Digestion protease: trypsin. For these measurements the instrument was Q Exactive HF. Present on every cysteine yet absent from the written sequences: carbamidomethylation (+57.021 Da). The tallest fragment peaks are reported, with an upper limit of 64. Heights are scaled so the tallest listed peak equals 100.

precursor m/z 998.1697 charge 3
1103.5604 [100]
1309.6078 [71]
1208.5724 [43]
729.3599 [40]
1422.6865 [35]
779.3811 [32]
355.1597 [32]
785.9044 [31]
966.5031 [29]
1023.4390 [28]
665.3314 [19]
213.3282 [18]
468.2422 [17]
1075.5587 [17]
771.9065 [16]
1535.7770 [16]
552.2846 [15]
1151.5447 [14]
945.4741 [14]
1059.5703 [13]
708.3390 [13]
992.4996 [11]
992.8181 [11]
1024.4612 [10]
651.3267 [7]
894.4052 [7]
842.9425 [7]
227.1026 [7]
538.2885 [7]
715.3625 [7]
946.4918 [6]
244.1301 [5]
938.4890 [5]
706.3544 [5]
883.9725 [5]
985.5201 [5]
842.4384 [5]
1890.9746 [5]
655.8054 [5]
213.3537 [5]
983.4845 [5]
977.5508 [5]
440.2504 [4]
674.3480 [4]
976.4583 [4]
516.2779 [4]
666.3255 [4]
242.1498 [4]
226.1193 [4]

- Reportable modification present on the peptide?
  The answer is no.

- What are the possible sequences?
  - TGIYRDLFHPEQLITGKEDAANNYAR: 0.99

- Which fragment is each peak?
  708.3390 y6, 779.3811 y7, 894.4052 y8, 1023.4390 y9, 1151.5447 y10, 1208.5724 y11, 1309.6078 y12, 1422.6865 y13, 1535.7770 y14, 945.4741 y17(2+), 706.3544 b6, 966.5031 b8, 1103.5604 b9, 552.2846 b9(2+), 665.3314 b11(2+), 729.3599 b12(2+), 785.9044 b13(2+), 842.4384 b14(2+), 985.5201 b17(2+), 883.9725 b15-H2O(2+), 1075.5587 a9, 992.4996 parent-NH3(3+), 227.1026 internal PE, 242.1498 internal QL, 355.1597 internal PEQ, 468.2422 internal PEQL, 842.9425 b14(2+)+i

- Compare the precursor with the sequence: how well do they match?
  theoretical_mz=998.1686; error=+1.1 ppm.

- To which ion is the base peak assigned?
  Identity of m/z 1103.5604: b9 - the first 9 residues (TGIYRDLFH), charge 1+.

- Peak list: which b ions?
  b6, b8, b9, b11, b12, b13, b14 and b17.

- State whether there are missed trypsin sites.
  Cleavage was missed after R5 and K17, for a total of 2.